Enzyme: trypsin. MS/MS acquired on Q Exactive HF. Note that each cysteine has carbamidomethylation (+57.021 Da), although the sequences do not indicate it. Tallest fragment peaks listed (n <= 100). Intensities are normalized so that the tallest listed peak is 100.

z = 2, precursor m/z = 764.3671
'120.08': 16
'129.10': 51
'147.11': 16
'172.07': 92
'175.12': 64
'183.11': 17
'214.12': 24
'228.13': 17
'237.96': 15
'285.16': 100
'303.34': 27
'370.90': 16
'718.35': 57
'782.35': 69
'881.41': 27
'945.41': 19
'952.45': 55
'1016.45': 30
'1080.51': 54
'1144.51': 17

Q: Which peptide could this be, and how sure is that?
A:
#1 GNIVQAYPAM[Oxidation]EYR - 0.99

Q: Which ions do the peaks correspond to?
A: 172.07: b2, 175.12: y1, 228.13: NI internal, 285.16: b3, 718.35: y6-CH4SO, 782.35: y6, 881.41: y7-CH4SO, 945.41: y7, 952.45: y8-CH4SO, 1016.45: y8, 1080.51: y9-CH4SO, 1144.51: y9